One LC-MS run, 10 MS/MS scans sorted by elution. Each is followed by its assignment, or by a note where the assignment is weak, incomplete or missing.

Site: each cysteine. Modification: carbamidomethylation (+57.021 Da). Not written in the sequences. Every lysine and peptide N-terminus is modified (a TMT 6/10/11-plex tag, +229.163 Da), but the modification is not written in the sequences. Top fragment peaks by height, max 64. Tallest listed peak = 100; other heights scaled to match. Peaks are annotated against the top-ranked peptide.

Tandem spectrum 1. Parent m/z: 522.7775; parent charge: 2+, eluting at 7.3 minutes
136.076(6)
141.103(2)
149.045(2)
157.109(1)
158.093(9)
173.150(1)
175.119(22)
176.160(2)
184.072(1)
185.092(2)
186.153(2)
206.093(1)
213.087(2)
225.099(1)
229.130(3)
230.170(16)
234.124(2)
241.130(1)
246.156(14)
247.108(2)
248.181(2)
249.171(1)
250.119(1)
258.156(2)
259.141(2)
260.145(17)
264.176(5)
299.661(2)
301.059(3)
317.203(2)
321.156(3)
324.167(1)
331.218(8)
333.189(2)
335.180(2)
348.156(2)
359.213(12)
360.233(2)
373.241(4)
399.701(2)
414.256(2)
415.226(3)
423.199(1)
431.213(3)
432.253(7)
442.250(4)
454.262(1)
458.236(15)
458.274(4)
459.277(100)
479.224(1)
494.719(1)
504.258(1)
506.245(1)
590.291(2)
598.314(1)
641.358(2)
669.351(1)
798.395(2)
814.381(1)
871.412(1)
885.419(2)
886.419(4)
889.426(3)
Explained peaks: -
Proposed peptides: unidentified

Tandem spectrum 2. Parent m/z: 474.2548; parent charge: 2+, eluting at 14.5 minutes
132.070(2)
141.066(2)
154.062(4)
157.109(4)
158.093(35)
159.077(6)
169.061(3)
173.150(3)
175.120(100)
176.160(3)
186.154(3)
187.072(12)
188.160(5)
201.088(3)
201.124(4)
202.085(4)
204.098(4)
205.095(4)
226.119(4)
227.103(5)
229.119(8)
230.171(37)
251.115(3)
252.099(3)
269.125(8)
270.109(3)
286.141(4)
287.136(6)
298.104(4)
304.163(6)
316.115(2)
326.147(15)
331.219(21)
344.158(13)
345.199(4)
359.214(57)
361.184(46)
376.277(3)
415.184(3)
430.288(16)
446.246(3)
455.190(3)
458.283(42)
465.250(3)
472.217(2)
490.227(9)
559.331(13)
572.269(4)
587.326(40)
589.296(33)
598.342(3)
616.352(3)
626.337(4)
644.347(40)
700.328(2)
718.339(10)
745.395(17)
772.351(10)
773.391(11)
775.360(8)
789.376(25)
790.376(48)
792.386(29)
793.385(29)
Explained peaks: -
Proposed peptides: no confident match

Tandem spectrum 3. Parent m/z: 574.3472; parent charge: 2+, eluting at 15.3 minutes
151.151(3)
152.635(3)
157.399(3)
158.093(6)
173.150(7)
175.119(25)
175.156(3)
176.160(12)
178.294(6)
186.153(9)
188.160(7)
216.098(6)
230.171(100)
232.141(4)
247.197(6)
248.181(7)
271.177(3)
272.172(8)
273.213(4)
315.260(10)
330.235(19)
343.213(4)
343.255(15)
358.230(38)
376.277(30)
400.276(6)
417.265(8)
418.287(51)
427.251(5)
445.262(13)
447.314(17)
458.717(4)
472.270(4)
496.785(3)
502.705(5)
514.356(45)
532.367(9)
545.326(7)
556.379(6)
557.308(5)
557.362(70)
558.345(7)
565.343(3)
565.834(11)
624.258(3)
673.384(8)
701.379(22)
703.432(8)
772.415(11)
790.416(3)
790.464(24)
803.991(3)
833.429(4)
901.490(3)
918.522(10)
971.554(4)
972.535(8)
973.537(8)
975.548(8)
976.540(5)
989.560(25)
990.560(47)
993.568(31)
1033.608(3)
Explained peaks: -
Proposed peptides: no peptide assigned

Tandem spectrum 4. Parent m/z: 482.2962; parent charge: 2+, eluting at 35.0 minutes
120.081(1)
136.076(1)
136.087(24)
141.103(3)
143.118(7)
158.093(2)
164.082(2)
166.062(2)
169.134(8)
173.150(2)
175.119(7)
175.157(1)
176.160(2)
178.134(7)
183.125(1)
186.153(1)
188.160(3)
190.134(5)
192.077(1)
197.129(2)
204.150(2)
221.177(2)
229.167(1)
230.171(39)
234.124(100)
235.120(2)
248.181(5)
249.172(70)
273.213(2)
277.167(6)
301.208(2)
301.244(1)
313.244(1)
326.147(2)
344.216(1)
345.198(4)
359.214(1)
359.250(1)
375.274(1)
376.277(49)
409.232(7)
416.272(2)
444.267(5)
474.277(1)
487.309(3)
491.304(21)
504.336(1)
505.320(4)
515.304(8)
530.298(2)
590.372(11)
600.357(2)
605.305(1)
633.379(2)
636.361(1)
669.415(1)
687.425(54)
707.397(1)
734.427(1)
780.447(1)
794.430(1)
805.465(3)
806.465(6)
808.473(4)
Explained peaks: -
Proposed peptides: no confident match

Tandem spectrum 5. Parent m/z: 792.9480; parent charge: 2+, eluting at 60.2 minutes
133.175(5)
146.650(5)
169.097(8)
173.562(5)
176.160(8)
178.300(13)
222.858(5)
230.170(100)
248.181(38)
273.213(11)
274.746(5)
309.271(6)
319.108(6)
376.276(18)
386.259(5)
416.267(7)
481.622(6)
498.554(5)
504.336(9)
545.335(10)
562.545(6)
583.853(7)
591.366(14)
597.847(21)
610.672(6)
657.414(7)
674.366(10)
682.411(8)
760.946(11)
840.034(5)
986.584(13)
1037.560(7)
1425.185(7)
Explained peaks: y1 +K 376.276 | y2 +Q 504.336 | b2 +VS 416.267 | b4 +QL 657.414 | precursor-CH4SO(2+) 760.946 | cleaved tag 230.170
Proposed peptides:
1. VSQLYM(+15.99)NQK	likely, 75%

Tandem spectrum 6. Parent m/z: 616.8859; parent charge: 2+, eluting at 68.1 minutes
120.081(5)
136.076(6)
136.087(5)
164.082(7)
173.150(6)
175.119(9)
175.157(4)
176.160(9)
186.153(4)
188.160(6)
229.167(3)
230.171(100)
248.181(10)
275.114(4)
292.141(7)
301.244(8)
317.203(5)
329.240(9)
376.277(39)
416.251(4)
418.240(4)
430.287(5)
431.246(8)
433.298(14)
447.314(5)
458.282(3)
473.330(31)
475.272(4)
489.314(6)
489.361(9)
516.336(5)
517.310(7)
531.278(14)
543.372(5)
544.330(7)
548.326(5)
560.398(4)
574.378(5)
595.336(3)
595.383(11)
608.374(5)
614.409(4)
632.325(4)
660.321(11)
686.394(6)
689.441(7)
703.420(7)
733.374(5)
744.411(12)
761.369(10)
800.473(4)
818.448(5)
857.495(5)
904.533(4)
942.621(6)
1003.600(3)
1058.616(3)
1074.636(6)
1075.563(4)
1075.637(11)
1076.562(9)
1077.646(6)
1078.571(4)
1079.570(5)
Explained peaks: -
Proposed peptides: not identified

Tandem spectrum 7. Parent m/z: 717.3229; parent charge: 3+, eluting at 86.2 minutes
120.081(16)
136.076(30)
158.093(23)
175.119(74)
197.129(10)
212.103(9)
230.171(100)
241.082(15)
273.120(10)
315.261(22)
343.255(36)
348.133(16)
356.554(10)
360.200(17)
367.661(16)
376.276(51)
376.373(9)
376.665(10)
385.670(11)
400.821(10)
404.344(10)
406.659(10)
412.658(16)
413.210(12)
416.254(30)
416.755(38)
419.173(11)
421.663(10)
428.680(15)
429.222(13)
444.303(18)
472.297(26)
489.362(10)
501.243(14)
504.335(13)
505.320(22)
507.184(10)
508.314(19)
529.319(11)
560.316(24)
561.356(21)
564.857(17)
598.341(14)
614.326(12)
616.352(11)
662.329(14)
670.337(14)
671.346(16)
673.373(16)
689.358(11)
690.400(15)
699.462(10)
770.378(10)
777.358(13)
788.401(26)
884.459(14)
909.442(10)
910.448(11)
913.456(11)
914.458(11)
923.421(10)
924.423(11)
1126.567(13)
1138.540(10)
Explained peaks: -
Proposed peptides: none found

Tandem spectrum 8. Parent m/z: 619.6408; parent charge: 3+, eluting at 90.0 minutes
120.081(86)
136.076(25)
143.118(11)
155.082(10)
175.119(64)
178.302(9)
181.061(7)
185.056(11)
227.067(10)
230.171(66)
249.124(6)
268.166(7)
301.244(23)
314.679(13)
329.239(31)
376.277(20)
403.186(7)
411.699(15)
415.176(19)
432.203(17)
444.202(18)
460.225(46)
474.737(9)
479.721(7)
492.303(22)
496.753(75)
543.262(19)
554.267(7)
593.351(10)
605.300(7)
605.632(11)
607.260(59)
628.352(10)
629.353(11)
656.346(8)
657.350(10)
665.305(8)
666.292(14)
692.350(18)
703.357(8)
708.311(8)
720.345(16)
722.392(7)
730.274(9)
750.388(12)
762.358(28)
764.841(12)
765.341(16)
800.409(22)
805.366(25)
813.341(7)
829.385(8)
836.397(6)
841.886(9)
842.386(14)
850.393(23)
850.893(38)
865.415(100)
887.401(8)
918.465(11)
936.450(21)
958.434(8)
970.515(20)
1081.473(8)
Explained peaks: -
Proposed peptides: unassigned

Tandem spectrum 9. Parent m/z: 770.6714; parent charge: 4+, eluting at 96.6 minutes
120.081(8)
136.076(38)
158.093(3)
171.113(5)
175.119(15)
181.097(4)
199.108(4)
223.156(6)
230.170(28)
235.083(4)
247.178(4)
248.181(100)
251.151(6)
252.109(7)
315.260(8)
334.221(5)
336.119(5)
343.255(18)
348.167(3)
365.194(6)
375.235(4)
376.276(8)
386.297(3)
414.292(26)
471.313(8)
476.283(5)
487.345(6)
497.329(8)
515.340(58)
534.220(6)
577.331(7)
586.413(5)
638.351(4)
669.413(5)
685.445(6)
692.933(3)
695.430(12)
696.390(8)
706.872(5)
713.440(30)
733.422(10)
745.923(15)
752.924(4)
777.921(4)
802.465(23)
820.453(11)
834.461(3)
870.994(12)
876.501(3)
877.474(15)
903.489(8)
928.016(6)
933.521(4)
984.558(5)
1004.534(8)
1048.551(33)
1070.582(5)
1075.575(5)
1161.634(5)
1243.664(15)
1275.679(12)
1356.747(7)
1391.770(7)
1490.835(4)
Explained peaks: -
Proposed peptides: unknown

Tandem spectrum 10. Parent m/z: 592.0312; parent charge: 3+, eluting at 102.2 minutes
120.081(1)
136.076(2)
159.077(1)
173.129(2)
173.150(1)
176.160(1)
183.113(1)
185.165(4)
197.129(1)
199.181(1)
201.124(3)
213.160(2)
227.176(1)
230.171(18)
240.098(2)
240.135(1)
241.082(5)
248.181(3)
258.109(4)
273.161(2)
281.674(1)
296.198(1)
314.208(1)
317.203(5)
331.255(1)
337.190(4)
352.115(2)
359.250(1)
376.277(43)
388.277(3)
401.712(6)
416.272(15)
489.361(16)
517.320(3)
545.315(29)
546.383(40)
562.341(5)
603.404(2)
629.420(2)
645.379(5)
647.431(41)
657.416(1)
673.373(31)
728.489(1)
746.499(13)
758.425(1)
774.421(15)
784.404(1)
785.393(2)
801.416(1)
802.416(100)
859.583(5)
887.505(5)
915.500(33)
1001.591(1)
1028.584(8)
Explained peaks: -
Proposed peptides: unidentified

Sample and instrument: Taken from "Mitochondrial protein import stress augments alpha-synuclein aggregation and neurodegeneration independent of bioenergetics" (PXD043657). The sample material stems from Mus musculus. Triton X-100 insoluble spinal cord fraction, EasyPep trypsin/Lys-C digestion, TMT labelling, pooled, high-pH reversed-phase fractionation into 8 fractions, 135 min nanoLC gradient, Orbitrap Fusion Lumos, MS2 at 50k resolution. Experimental condition: material: spinal cord, Triton X-100 insoluble fraction; extract: 0.5% Triton X-100 insoluble fraction. Digestion was done with trypsin. Instrument | Orbitrap Fusion Lumos.